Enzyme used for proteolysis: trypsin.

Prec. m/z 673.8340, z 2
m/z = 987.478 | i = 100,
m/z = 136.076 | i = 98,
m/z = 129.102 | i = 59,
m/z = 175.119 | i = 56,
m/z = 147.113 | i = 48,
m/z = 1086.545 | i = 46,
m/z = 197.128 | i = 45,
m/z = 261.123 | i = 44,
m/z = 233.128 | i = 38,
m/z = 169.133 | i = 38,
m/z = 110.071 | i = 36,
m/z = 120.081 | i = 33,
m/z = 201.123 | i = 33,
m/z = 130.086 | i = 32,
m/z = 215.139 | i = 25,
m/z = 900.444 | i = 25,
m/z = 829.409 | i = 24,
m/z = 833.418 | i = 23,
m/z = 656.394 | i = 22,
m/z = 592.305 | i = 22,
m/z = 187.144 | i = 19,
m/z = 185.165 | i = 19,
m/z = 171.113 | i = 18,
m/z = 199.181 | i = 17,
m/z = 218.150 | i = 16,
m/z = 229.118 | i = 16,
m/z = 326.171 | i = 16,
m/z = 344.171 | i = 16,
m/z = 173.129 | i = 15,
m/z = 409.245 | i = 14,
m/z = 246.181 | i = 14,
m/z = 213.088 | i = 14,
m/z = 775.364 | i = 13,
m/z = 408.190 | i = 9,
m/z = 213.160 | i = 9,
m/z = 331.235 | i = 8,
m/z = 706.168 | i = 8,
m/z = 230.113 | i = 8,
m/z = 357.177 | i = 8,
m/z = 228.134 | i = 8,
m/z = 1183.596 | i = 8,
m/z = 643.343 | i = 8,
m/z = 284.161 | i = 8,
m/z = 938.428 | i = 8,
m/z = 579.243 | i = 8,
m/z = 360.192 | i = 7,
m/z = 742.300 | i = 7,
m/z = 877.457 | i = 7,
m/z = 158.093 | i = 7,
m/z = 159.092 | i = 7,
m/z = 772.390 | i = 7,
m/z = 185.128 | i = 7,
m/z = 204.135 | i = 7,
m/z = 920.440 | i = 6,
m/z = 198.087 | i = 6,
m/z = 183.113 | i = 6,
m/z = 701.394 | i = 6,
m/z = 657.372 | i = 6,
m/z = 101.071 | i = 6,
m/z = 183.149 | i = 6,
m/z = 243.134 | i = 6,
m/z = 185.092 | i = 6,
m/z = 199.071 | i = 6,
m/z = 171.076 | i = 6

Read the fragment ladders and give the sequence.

Precursor m/z = 673.8340, charge = 2+, neutral mass = 1345.653 Da.

Beginning at water plus a proton (19.018), read the y ions from the C-terminus:
y1 147.113: +128.095 = K
y2 246.181: +99.068 = V
y3 409.245: +163.064 = Y
y5 643.343: +234.098 = a gap (could be A + Y, or F + S, or H + P, in either order)
y6 772.390: +129.047 = E
y7 829.409: +57.019 = G
y8 900.444: +71.035 = A
y9 987.478: +87.034 = S
y10 1086.545: +99.067 = V
y11 1183.596: +97.051 = P
Step from the final y ion to the whole peptide (MH+): 163.06 = Y

b series | from N-terminus | start H+ (1.007):
b2 261.123: +260.116 = a gap (could be L/I + M(+15.99), or P + Y, in either order)
b3 360.192: +99.069 = V
b 775.364: +415.172 = a gap that this step does not resolve
b 938.428: +163.064 = Y
Going from the last b ion to the whole peptide (MH+ minus water): 390.22 = a gap that this step does not resolve

From b 775.364, y 643.343 and the neutral mass: 71.04 = A

Peptide matched to the spectrum: YPVSAGEAYYVK, computed mass 1345.655 Da.

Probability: 99%
Ions assigned:
y1 147.113
y2 246.181
y3 409.245
y5 643.343
y6 772.390
y7 829.409
y8 900.444
y9 987.478
y10 1086.545
y11 1183.596
y11 2+ 592.305
b2 261.123
b3 360.192
b8 775.364
b9 938.428
y1-H2O 129.102
y1-NH3 130.086
a2 233.128
int(PV-CO) 169.133
int(PV) 197.128
int(PVS) 284.161
imm. Y 136.076